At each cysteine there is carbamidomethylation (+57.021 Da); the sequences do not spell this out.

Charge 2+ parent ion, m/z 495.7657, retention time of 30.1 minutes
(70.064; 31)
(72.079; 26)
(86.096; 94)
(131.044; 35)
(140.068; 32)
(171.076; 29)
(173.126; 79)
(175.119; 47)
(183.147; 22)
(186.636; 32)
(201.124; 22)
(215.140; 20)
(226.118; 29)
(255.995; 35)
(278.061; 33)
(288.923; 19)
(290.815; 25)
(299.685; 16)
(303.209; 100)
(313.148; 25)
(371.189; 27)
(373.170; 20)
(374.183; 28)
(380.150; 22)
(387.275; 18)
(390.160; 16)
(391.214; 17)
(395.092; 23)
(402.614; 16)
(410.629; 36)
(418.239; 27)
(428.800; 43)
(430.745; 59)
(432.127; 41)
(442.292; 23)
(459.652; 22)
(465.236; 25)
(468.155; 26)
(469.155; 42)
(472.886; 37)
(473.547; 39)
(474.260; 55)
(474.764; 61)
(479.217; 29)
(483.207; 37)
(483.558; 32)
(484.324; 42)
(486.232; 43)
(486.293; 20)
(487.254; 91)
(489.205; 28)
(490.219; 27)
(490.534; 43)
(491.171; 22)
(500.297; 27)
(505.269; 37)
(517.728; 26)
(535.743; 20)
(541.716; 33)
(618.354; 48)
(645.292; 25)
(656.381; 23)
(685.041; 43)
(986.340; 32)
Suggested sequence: (carb)-SLELSDKR
Conf.: highly likely
Modifications: carbamylation on the N-terminus
Formula: C40H71N13O16
Calculated monoisotopic mass: 989.5142 Da
Precursor mass error: +2.7 ppm
Intensity explained: 27%
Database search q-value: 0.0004
From protein: NAD-dependent epimerase/dehydratase family protein (galE, I3R3T7)
Position in protein: 2-9
Observed mass: 989.517 Da
Order taken from the database: L2-E3
Ion assignments: 86.096 is imm. L/I, 131.044 is b1, 175.119 is y1, 226.118 is b2-H2O, 303.209 is y2, 373.170 is b3, 418.239 is y3, 430.745 is y7^2+, 487.254 is p-NH3^2+, 505.269 is y4, 618.354 is y5

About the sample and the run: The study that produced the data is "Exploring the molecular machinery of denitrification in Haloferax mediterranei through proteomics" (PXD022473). Sample organism: Haloferax mediterranei ATCC 33500. Sample conditions: strain: R-4 (ATCC 33500); material: membrane fraction (detergent micelles); genotype: wild type; treatment: anaerobic with 50 mM nitrate (denitrifying); time: 6 days anaerobic incubation; medium: 20% salt water with 0.5% yeast extract; extract: Triton X-100 solubilised membrane proteins; method: reversed-phase peptide LC, positive ESI QTOF, Auto MS/MS. The proteins had been digested by trypsin. Fragmentation technique: CID.